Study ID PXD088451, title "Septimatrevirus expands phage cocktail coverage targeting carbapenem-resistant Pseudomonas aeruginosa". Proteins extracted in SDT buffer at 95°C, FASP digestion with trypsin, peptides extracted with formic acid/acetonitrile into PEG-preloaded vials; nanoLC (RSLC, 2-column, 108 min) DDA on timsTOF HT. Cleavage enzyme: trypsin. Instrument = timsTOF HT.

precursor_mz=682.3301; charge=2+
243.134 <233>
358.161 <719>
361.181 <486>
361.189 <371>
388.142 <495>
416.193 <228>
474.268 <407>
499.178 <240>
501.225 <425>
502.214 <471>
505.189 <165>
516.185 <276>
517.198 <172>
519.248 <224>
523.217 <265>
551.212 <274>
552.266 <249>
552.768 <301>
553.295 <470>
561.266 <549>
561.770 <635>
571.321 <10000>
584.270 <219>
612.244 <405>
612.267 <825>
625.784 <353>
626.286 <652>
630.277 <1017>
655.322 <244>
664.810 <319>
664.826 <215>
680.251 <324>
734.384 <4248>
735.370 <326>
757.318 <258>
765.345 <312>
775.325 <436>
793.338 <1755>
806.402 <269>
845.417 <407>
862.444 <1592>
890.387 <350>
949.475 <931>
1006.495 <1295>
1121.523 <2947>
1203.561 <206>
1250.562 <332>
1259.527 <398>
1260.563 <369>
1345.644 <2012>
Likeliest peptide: LEDGSQYPLEGR - secure
Mods: none; Molecular formula: C58H90N16O22; Theoretical neutral mass: 1362.6416 Da; Precursor error: +3.0 ppm; Explained intensity: 76%; Bond coverage: 9 of 11; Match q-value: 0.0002; Measured neutral mass: 1362.646 Da
Peaks accounted for: {"b2": 243.13, "b3": 358.16, "y3": 361.18, "y4": 474.27, "b5": 502.21, "y10-H2O²⁺": 552.27, "y10-H2O²⁺ 13C": 552.77, "y10²⁺": 561.27, "y10²⁺ 13C": 561.77, "y5": 571.32, "b6-H2O": 612.27, "y11²⁺": 625.78, "b6": 630.28, "y6": 734.38, "a7": 765.35, "b7-H2O": 775.33, "b7": 793.34, "y7-NH3": 845.42, "y7": 862.44, "b8": 890.39, "y8": 949.48, "y9": 1006.50, "y10": 1121.52, "y11": 1250.56}